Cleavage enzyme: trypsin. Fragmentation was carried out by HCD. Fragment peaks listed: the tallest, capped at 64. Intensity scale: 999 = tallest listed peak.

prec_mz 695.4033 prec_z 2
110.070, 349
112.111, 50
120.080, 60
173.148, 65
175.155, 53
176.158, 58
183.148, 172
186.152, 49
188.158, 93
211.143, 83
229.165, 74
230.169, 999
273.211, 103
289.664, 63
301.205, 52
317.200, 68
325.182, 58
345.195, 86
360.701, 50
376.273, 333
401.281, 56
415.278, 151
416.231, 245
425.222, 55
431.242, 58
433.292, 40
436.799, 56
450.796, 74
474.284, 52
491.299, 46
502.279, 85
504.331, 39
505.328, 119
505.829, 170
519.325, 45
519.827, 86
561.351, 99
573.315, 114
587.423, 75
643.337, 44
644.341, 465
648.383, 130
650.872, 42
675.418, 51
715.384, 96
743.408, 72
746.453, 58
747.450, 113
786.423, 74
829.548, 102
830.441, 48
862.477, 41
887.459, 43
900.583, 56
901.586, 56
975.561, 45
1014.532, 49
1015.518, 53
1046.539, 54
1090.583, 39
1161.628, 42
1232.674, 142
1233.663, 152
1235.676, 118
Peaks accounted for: {"y1+": 376.273, "y2+": 491.299, "y4+": 675.418, "y5+": 746.453, "b1+": 317.200, "b2+": 431.242, "b3+": 502.279, "b4+": 573.315, "b6+": 715.384, "b7+": 786.423, "b9+": 1014.532, "a3+": 474.284, "whole tag": 230.169}
Peptide: [TMT6plex]-SNAAAAALDK[TMT6plex]
Conf.: confident
PTMs: a TMT 6/10/11-plex tag on the N-terminus and a TMT 6/10/11-plex tag on K10; Formula: C54[13C]8H106N14[15N]2O19; Calculated mass: 1388.8029 Da; Share of listed intensity explained: 31%; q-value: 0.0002; Precursor neutral mass: 1388.792 Da; Order taken from the database: none